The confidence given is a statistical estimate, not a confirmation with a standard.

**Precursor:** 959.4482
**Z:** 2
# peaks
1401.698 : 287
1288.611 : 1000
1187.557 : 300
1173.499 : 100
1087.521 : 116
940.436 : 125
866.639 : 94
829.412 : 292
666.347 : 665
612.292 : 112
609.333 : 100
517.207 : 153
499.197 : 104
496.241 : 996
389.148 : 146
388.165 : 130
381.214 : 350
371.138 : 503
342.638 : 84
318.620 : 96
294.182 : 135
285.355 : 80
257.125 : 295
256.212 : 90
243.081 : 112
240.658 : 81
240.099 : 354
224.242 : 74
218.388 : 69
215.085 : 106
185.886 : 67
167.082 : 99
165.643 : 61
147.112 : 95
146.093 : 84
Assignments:
m/z 147.112: y1+ +K
m/z 294.182: y2+ +F
m/z 381.214: y3+ +S
m/z 496.241: y4+ +N(deam)
m/z 609.333: y5+ +I
m/z 666.347: y6+ +G
m/z 829.412: y7+ +Y
m/z 1187.557: y10+ +TEQ
m/z 1288.611: y11+ +T
m/z 1401.698: y12+ +L
m/z 389.148: b3+ +EMQ
m/z 517.207: b4+ +Q
m/z 940.436: y8-NH3+
m/z 243.081: b2-H2O+
m/z 371.138: b3-H2O+
m/z 499.197: b4-H2O+
m/z 612.292: b5-H2O+
m/z 257.125: int(QQ)
m/z 388.165: int(MQQ)
Candidate: EMQQLTTEQYGIN(deam)SFK
Confidence: confident
Formula: C83H128N20O30S; Calculated monoisotopic mass: 1916.8826 Da; Error: -0.4 ppm; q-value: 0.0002; Protein match: dihydropyrimidinase (LOC113497922, A0A7E5VYW0); Residues: 156-171; Protein's organism: Trichoplusia ni; Residues whose order the peaks leave open: E1-Q3, T7-Q9

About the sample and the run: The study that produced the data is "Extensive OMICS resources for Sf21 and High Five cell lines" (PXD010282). The study covers Spodoptera frugiperda and Trichoplusia ni. The sample: strain: High Five; material: cells; extract: tryptic peptides, high pH reversed-phase prefractionated; method: MaxQuant Andromeda peak list, HCD FTMS. Protein digestion was performed with trypsin. Fragment peaks have been charge-reduced to 1+ wherever their charge could be determined.